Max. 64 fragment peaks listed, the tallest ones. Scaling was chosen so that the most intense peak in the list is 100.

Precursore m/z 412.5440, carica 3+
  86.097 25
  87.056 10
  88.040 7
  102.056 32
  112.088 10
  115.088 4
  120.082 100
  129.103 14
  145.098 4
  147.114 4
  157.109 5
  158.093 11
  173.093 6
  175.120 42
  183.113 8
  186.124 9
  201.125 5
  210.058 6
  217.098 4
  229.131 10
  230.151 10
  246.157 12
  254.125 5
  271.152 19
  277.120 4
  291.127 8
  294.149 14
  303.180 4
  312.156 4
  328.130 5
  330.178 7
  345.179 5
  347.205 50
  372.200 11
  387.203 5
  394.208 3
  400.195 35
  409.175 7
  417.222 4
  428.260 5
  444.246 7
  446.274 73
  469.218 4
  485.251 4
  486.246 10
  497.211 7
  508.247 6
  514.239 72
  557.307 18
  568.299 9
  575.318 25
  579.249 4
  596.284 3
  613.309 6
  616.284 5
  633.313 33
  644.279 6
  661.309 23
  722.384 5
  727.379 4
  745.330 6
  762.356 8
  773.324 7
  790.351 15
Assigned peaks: 175.120 (y1), 246.157 (y2), 347.205 (y3), 446.274 (y4), 575.318 (y5), 722.384 (y6), 271.152 (b2), 400.195 (b3), 514.239 (b4), 661.309 (b5), 790.351 (b6), 157.109 (y1-H2O), 158.093 (y1-NH3), 229.131 (y2-NH3), 330.178 (y3-NH3), 428.260 (y4-H2O), 557.307 (y5-H2O), 254.125 (b2-NH3), 497.211 (b4-NH3), 644.279 (b5-NH3), 773.324 (b6-NH3), 372.200 (a3), 486.246 (a4), 633.313 (a5), 762.356 (a6), 145.098 (internal TA-CO), 173.093 (internal TA), 183.113 (internal VT-H2O), 201.125 (internal VT), 277.120 (internal FE), 87.056 (immonium N), 102.056 (immonium E), 112.088 (immonium R-NH3), 120.082 (immonium F)
Top hit: RNENFEVTAR
Match confidence: 99%
PTMs: none; Elemental formula: C51H82N18O18; Precursor mass error: +3.8 ppm; Backbone bonds with an ion: 8 of 9; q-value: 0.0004; Precursor neutral mass: 1234.610 Da; Residues the ladder does not order: R1-N2

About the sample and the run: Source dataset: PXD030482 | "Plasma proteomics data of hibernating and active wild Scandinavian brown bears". This one is from Ursus arctos arctos. Experimental condition: material: blood plasma (EDTA); extract: 50K MWCO filter permeate. Protease used: trypsin. Mass spectrometer Q Exactive HF, fragmentation HCD.